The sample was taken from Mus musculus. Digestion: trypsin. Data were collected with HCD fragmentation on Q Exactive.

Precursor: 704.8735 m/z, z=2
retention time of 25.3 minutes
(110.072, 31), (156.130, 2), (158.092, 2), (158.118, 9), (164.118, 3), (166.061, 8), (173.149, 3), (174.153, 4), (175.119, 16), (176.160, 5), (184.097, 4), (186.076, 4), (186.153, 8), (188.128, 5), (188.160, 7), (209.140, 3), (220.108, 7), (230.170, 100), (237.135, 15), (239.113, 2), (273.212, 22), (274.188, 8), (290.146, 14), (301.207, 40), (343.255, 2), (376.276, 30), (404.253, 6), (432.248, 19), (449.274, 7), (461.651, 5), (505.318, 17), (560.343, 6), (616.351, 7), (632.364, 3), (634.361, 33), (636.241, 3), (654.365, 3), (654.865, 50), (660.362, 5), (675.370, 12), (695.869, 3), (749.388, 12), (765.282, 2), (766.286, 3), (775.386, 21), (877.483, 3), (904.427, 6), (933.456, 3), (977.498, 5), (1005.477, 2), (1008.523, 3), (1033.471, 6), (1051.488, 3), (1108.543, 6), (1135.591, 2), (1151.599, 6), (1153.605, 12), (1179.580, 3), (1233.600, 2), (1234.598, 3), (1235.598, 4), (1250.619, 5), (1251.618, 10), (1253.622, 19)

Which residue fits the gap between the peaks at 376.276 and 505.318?
For a gap of 129.042, the match is glutamate (E), with residue mass 129.043.

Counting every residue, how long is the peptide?
The peptide is 7 residues long.

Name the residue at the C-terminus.
Lysine [K].

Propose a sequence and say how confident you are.
1. [TMT6plex]-AMK[Succinyl]DEEK[TMT6plex]: 90%

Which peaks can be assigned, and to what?
376.276 y1, 505.318 y2, 634.361 y3, 749.388 y4, 977.498 y5, 1108.543 y6, 301.207 b1, 432.248 b2, 660.362 b3, 775.386 b4, 904.427 b5, 1033.471 b6, 616.351 y3-H2O, 273.212 a1, 404.253 a2, 632.364 a3, 1005.477 a6, 695.869 p-H2O^2, 230.170 tag ion